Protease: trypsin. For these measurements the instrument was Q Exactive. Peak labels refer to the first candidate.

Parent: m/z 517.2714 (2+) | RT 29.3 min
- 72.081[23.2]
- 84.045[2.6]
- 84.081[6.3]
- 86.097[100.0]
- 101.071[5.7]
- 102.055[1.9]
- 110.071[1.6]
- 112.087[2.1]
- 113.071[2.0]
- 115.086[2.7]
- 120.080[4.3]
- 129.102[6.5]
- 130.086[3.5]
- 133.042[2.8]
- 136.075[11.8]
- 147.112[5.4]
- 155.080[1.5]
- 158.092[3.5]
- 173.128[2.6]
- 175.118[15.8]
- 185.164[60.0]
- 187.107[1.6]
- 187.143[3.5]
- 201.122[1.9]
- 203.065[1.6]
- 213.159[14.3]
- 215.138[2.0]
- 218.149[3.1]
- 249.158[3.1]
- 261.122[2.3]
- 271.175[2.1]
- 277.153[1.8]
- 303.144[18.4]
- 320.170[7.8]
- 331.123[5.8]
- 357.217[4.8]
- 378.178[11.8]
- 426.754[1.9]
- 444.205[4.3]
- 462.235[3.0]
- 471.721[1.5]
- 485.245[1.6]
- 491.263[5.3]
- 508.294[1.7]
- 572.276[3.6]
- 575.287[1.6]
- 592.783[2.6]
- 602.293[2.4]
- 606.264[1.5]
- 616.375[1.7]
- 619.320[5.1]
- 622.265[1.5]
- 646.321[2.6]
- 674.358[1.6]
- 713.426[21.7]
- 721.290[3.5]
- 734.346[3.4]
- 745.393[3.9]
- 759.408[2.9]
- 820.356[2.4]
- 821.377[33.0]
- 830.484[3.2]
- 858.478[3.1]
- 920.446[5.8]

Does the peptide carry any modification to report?
Yes, the peptide bears carbamidomethylation on C7.

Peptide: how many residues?
Peptide length = 9 residues.

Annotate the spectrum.
m/z 147.112: y1 +K
m/z 218.149: y2 +A
m/z 378.178: y3 +C(+57.02)
m/z 491.263: y4 +L
m/z 619.320: y5 +Q
m/z 734.346: y6 +D
m/z 821.377: y7 +S
m/z 920.446: y8 +V
m/z 213.159: b2 +IV
m/z 129.102: y1-H2O
m/z 130.086: y1-NH3
m/z 201.122: y2-NH3
m/z 602.293: y5-NH3
m/z 185.164: a2
m/z 187.107: internal VS
m/z 203.065: internal SD
m/z 331.123: internal SDQ
m/z 444.205: internal SDQL
m/z 72.081: immonium V
m/z 84.045: immonium Q-NH3
m/z 84.081: immonium K-NH3
m/z 86.097: immonium L/I
m/z 101.071: immonium Q
m/z 133.042: immonium C(cam)

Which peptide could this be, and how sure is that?
- IVSDQLC(+57.02)AK: 99%
Probably mixed in: YRPGTVALR/2 at m/z 516.80, with y1 175.118, b2 320.170, b5 575.287, y6 616.375, b6 674.358, y7 713.426, b7 745.393, b8 858.478